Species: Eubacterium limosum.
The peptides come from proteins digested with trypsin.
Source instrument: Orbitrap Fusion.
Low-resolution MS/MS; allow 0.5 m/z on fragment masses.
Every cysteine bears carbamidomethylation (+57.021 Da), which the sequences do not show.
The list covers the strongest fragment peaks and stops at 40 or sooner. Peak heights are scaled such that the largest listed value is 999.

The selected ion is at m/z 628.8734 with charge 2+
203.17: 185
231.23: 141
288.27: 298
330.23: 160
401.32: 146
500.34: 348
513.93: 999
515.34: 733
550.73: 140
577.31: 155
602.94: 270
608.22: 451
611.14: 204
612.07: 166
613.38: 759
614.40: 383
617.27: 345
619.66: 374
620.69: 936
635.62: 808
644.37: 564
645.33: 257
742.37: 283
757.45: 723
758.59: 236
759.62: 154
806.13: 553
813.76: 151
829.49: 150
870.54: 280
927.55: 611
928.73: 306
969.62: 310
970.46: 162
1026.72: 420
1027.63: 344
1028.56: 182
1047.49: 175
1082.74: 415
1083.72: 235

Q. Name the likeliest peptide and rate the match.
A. MVVGLLENLLR
Est. probability: 99%

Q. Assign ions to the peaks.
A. 203.17 [a2], 231.23 [b2], 288.27 [y2], 330.23 [b3], 401.32 [y3], 500.34 [b5], 513.93 [y9^2+], 515.34 [y4], 613.38 [b6], 614.40 [b6 iso1], 619.66 [parent-18^2+], 620.69 [parent-17^2+], 644.37 [y5], 645.33 [y5 iso1], 742.37 [b7], 757.45 [y6], 758.59 [y6 iso1], 870.54 [y7], 927.55 [y8], 928.73 [y8 iso1], 969.62 [b9], 970.46 [b9 iso1], 1026.72 [y9], 1027.63 [y9 iso1], 1082.74 [b10], 1083.72 [b10 iso1]

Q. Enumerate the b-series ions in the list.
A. b2, b3, b5, b6, b7, b9 and b10.

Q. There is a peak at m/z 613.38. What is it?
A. The ion b6 gives the peak at m/z 613.38; it corresponds to the first 6 residues (MVVGLL), charge 1+.

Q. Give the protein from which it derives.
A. GTP cyclohydrolase 1 type 2 homolog (PTZ04_03100, A0ABT5UKA8), residues 339 to 349; it is shared, with other genes numbering 2.

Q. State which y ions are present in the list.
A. y2, y3, y4, y5, y6, y7, y8 and y9.